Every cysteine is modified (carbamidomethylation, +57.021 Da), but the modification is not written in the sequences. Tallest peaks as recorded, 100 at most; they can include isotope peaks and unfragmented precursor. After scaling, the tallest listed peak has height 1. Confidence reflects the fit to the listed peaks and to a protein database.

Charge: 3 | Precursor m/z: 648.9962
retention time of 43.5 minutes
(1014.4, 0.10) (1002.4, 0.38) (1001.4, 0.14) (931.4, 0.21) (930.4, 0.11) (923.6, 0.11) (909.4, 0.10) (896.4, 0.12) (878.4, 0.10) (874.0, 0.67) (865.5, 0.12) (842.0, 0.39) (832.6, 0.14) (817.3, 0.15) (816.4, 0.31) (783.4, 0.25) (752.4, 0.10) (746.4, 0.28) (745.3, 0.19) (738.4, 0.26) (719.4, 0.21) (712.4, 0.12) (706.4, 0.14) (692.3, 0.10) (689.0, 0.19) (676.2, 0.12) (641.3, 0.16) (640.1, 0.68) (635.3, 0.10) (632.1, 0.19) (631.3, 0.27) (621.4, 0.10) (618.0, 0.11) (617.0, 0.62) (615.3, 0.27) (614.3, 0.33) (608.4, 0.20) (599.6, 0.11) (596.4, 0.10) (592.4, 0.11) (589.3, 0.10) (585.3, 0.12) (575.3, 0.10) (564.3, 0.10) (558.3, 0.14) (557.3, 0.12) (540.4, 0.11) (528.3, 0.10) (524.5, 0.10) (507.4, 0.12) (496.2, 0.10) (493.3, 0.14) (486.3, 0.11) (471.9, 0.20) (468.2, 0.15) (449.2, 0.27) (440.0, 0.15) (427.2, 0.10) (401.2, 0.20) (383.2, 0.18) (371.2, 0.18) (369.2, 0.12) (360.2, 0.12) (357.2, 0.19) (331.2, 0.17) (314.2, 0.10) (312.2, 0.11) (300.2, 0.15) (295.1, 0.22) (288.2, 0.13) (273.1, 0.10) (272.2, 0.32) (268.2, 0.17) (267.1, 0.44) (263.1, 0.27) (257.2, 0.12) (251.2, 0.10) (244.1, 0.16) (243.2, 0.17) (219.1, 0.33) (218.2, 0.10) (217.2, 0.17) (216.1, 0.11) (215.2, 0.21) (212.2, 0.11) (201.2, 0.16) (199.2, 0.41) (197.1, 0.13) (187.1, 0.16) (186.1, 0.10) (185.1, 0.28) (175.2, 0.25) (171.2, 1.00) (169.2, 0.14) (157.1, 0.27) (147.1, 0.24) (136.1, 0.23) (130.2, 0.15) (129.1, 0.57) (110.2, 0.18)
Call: VVDGVVNTM(ox)HEIADSSKK
ID confidence: almost certain, 99%
Precursor error: +2.3 ppm
Matched intensity: 25%
Neutral mass: 1943.967 Da
Fragment assignments: {"171.2": "a2", "874.0": "y16++", "129.1": "y1-H2O", "199.2": "b2", "816.4": "y15++", "449.2": "y4", "738.4": "y13++", "147.1": "y1", "931.4": "b9", "689.0": "y12++", "110.2": "H immonium", "371.2": "b4", "923.6": "y17++", "1014.4": "y9", "314.2": "b3", "564.3": "y5", "635.3": "y6"}

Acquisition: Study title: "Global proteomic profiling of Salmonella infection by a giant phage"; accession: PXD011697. Sample organism: Salmonella phage SPN3US. The study asks whether mass spectrometry can characterise the proteome of the giant Salmonella phage SPN3US during liquid infection of Salmonella Typhimurium. Cultures were infected with phage or mock-infected with buffer and sampled at several time points after infection. Whole-cell proteins were separated by SDS-PAGE and each lane was cut into slices for LC-MS/MS. Sample details: material: cells; medium: M9CA medium with glucose. Proteins were digested with trypsin. These spectra were measured on Orbitrap Fusion Lumos. The fragment scans are low resolution (about ±0.5 m/z).